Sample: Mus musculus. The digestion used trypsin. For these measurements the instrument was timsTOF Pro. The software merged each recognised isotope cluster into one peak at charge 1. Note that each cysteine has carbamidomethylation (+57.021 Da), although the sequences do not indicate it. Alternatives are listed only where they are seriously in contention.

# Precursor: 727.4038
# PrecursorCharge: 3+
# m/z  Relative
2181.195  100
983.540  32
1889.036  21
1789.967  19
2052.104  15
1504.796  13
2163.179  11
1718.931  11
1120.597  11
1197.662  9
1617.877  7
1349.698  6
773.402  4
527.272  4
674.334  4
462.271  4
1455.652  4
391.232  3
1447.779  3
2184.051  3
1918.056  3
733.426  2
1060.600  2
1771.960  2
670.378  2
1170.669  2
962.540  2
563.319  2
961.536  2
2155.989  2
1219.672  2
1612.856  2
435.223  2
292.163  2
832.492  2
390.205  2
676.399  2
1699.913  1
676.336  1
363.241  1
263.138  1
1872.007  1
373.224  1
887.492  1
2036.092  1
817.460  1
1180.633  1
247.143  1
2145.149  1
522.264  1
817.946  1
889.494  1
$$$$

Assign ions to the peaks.
int VF 247.143 | int YV 263.138 | b2 292.163 | a3 363.241 | b3-H2O 373.224 | y3 390.205 | b3 391.232 | int YVAT 435.223 | b4 462.271 | y4 527.272 | b5 563.319 | y5 674.334 | b6 676.399 | b7 733.426 | y6 773.402 | b8 832.492 | b16-NH3++ 887.492 | b9 961.536 | b9 isotope 962.540 | y8 983.540 | b10 1060.600 | y9 1120.597 | b11-NH3 1180.633 | b11 1197.662 | y10 1219.672 | y12 1447.779 | y13 1504.796 | y14 1617.877 | y15 1718.931 | y16-H2O 1771.960 | y16 1789.967 | y17-NH3 1872.007 | y17 1889.036 | y18 2052.104

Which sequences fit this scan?
KYVATLGVEVHPLVFHTNR
P(correct): 99%

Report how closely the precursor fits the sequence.
m/z calculated: 727.4040. Resulting error: -0.3 ppm.

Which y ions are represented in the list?
y3, y4, y5, y6, y8, y9, y10, y12, y13, y14, y15, y16, y17 and y18.